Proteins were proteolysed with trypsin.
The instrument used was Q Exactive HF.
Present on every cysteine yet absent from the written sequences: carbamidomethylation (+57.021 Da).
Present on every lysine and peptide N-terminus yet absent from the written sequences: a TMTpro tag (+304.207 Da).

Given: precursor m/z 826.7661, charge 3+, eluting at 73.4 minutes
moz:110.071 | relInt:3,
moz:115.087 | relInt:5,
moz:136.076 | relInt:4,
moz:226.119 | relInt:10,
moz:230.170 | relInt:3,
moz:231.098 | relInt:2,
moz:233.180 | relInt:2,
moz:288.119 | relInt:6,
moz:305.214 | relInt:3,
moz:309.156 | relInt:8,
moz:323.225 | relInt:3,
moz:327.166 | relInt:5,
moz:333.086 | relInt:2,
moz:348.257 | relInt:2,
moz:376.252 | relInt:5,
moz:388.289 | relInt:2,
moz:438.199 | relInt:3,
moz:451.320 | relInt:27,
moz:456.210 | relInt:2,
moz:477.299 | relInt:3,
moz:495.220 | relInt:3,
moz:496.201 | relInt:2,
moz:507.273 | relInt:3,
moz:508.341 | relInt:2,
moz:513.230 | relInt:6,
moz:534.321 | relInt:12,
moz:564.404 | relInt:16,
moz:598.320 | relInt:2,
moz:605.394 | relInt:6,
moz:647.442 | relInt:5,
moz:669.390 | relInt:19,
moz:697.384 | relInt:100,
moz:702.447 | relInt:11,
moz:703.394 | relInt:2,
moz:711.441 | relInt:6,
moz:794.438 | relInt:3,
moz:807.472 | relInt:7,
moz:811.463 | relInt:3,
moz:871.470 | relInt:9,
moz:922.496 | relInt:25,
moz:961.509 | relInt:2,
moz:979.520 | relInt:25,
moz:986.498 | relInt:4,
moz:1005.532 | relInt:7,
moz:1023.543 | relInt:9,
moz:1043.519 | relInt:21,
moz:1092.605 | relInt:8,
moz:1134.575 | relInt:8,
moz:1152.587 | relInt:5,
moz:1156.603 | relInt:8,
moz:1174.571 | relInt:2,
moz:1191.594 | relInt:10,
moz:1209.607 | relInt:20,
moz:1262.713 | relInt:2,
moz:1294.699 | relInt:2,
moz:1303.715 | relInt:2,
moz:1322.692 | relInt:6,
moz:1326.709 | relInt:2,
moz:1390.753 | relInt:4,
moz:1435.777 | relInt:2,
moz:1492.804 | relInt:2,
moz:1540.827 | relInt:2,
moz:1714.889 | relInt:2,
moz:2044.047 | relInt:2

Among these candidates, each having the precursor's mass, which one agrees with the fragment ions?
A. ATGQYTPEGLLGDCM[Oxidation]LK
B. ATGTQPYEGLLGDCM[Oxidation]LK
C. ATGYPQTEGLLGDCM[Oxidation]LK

C, sequence ATGYPQTEGLLGDCM[Oxidation]LK.

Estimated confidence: almost certain, 99%
Ion assignments:
136.076  imm(Y)
226.119  int PQ
231.098  int TE
288.119  int TEG
305.214  tag ion
309.156  int PQT-H2O
327.166  int PQT
333.086  int GDC
348.257  a1
376.252  b1
451.320  y1
456.210  int PQTE
477.299  b2
513.230  int PQTEG
534.321  b3
564.404  y2
647.442  y3-CH4SO
669.390  a4
697.384  b4
711.441  y3
794.438  b5
807.472  y4-CH4SO
871.470  y4
922.496  b6
979.520  y6-CH4SO
986.498  y5
1005.532  b7-H2O
1023.543  b7
1043.519  y6
1092.605  y7-CH4SO
1134.575  b8-H2O
1152.587  b8
1156.603  y7
1191.594  b9-H2O
1209.607  b9
1262.713  y9-CH4SO
1294.699  a10
1322.692  b10
1326.709  y9
1435.777  b11
1492.804  b12